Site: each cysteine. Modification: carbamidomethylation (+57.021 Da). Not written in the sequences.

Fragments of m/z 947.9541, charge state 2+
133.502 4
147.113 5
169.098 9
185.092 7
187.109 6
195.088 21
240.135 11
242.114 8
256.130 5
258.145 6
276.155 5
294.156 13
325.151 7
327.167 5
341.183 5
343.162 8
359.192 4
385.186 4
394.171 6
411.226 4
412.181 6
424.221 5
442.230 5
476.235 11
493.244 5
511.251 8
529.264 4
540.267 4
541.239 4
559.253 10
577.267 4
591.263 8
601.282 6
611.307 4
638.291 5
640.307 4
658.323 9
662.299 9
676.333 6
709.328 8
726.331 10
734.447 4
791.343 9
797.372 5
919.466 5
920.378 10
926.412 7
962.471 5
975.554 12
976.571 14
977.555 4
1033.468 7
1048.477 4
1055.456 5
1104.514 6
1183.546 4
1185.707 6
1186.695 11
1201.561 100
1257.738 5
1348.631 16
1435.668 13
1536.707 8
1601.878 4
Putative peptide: VSATTSFPALEEADAEEK
Match confidence: 99%
Formula: C81H127N19O33 | Calculated monoisotopic mass: 1893.8844 Da | Precursor mass error: +4.9 ppm | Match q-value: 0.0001 | Protein: Ras-related protein Rab-44 (RAB44, Q7Z6P3) | Residues: 130-147 | Organism: Homo sapiens | Neutral mass: 1893.894 Da | Order not shown by the fragments: V1-S2, A15-E16
Assignments:
- y1, 147.113
- y2, 276.155
- y4, 476.235
- y5, 591.263
- y6, 662.299
- y7, 791.343
- y8, 920.378
- y9, 1033.468
- y10, 1104.514
- y11, 1201.561
- y11++, 601.282
- y12, 1348.631
- y13, 1435.668
- y14, 1536.707
- b2, 187.109
- b3, 258.145
- b4, 359.192
- y11-H2O, 1183.546
- y13-H2O++, 709.328
- b2-H2O, 169.098
- b3-H2O, 240.135
- b4-H2O, 341.183
- b5-H2O, 442.230
- b6-H2O, 529.264
- b7-H2O, 676.333
- internal PALE, 411.226
- internal PALEE, 540.267
- internal PALEEA, 611.307

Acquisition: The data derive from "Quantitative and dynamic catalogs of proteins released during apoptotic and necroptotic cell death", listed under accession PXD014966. The sample under study is from Homo sapiens. Conditions of this sample: time: 7 h; method: label-free. The digestion used trypsin. Fragmentation was done with HCD.